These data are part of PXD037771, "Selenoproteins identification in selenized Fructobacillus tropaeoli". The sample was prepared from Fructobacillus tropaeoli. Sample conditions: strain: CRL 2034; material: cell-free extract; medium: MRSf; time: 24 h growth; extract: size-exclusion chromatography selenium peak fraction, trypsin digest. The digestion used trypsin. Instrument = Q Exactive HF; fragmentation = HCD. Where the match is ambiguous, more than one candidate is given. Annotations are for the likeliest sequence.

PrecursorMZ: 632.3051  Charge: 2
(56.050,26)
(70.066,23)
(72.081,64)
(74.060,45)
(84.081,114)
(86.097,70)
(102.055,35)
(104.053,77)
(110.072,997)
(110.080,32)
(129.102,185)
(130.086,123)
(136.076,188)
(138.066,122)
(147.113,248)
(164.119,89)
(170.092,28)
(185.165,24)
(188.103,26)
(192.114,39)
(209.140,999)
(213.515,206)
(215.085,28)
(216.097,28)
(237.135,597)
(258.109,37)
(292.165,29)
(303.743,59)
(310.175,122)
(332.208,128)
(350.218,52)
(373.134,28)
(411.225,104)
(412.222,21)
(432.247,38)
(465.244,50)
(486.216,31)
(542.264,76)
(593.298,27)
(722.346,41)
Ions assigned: y(1) +K at 147.113 | y(2) +Y at 310.175 | y(3) +T at 411.225 | y(4) +M at 542.264 | b(2) +HV at 237.135 | b(3) +L at 350.218 | b(4) +D at 465.244 | b(5) +Q at 593.298 | b(6) +E at 722.346 | y(1)-H2O at 129.102 | y(1)-NH3 at 130.086 | y(2)-H2O at 292.165 | b(3)-H2O at 332.208 | a(2) at 209.140 | int. QE at 258.109 | int. DQE at 373.134 | int. LDQE at 486.216 | Imm-V at 72.081 | Imm-T at 74.060 | Imm-K-NH3 at 84.081 | Imm-L/I at 86.097 | Imm-E at 102.055 | Imm-M at 104.053 | Imm-H at 110.072 | Imm-Y at 136.076
ID: HVLDQEMTYK (0.99)
PTMs: none | Intensity explained: 85% | Bonds covered: 8 of 9 | Stretches of unproven order: H1-V2